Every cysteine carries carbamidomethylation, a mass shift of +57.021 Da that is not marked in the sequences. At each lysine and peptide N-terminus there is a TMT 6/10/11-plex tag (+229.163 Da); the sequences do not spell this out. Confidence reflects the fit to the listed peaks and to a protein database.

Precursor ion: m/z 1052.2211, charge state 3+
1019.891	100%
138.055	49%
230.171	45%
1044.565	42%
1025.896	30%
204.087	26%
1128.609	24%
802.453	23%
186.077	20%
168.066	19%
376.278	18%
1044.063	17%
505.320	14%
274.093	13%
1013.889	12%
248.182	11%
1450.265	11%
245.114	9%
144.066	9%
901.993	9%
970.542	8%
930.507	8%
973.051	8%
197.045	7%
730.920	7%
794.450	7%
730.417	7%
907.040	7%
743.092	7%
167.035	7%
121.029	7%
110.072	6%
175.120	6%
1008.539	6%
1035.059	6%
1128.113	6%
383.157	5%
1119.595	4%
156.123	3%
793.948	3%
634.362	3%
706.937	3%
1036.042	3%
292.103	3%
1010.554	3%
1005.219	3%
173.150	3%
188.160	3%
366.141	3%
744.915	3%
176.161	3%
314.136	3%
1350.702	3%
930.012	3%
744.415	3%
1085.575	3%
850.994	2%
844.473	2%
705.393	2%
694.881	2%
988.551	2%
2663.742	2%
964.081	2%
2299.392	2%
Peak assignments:
y1: 376.278
y2: 505.320
y3: 634.362
y4: 705.393
y5: 802.453
b9++: 694.881
b10++: 744.415
b11++: 793.948
b12++: 844.473
b14++: 930.012
b16++: 1044.063
y7-H3PO4: 970.542
y8-H3PO4: 1085.575
b16-H2O++: 1035.059
b18-H3PO4++: 1128.113
tag ion: 230.171
b10++ iso1: 744.915
b16++ iso1: 1044.565
Candidate: GSGREEEKGVVTNGLDVS[Phospho]PAEEK (99%)
Mods: phosphorylation on S18; Formula: C122[13C]12H224N32[15N]3O49P; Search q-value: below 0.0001; Protein: Neurofilament medium polypeptide (Nefm, P08553); Position in protein: 752-774; Precursor neutral mass: 3153.641 Da; Residues whose order the peaks leave open: G1-G9, N13-G14, L15-D16, V17-S18

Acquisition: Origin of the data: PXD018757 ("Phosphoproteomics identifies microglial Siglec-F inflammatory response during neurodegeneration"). The biological source of the sample is Mus musculus. Sample conditions: method: TMT labelled, phosphopeptide enrichment, LC-MS/MS. Cleavage enzyme: trypsin. The technique used to fragment the peptides was HCD.